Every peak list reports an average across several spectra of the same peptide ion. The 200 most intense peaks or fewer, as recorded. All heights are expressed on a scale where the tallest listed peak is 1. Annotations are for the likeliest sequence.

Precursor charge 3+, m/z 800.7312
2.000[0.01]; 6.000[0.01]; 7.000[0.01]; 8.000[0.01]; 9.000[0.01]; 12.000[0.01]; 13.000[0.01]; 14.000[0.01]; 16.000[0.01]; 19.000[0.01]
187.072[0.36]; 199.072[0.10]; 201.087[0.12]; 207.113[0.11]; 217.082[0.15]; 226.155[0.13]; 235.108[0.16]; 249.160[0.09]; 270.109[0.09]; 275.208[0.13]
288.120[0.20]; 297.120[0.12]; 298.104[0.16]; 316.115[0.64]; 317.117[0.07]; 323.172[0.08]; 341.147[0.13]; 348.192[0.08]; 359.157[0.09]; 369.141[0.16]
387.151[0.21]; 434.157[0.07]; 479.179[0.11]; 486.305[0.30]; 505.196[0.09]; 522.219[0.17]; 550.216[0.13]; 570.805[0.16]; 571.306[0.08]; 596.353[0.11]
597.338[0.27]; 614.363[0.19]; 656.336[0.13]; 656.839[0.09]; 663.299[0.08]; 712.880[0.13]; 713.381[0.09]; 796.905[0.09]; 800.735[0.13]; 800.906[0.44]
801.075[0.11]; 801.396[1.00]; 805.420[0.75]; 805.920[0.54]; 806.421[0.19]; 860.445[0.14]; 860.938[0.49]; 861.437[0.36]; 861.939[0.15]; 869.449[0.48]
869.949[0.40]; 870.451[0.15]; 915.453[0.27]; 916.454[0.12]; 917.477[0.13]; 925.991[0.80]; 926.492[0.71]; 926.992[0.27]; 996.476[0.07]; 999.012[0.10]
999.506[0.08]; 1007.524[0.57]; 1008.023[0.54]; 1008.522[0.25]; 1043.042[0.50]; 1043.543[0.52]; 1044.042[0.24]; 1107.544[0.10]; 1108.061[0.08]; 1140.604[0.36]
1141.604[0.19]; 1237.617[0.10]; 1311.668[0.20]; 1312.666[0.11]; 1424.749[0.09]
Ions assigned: 275.208 is y2 +KK, 486.305 is y4 +PN, 614.363 is y5 +Q, 915.453 is y8 +GED, 1140.604 is y10 +PK, 570.805 is y10²⁺, 1311.668 is y12 +GN, 656.336 is y12²⁺, 1424.749 is y13 +L, 712.880 is y13²⁺, 805.420 is y15²⁺ +GQ, 869.449 is y16²⁺ +Q, 925.991 is y17²⁺ +L, 1007.524 is y18²⁺ +Y, 1043.042 is y19²⁺ +A, 187.072 is b2 +AN[+0.9840], 316.115 is b3 +E, 387.151 is b4 +A, 550.216 is b5 +Y, 663.299 is b6 +L, 597.338 is y5-NH3, 1237.617 is y11-NH3, 796.905 is y15-NH3²⁺, 860.445 is y16-H2O²⁺, 860.938 is y16-NH3²⁺, 917.477 is y17-NH3²⁺, 999.012 is y18-NH3²⁺, 298.104 is b3-H2O, 369.141 is b4-H2O, 288.120 is a3, 359.157 is a4, 522.219 is a5, 800.735 is precursor³⁺, 201.087 is int. EA, 207.113 is int. AY-CO, 226.155 is int. PK, 235.108 is int. AY, 341.147 is int. DQP, 348.192 is int. AYL, 479.179 is int. N[+0.9840]EAY, 317.117 is b3 M+1, 571.306 is y10²⁺ M+1, 656.839 is y12²⁺ M+1, 713.381 is y13²⁺ M+1, 801.075 is precursor³⁺ M+1, 805.920 is y15²⁺ M+1, 806.421 is y15²⁺ M+2, 861.437 is y16-NH3²⁺ M+1, 861.939 is y16-NH3²⁺ M+2, 869.949 is y16²⁺ M+1, 870.451 is y16²⁺ M+2, 916.454 is y8 M+1, 926.492 is y17²⁺ M+1, 926.992 is y17²⁺ M+2, 999.506 is y18-NH3²⁺ M+1, 1008.023 is y18²⁺ M+1, 1008.522 is y18²⁺ M+2, 1043.543 is y19²⁺ M+1, 1044.042 is y19²⁺ M+2, 1141.604 is y10 M+1, 1312.666 is y12 M+1
Hits:
1. AN[+0.9840]EAYLQGQLGNPKGEDQPNKK: 99%
Modifications: deamidation on N2 | Calculated monoisotopic mass: 2399.1717 Da | Bonds covered: 13 of 21 | Source protein: Fructose-bisphosphate aldolase class 2 (fbaA, P0AB71) | Protein's organism: Escherichia coli

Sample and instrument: The analysed material came from Escherichia coli. Fragmentation method: HCD.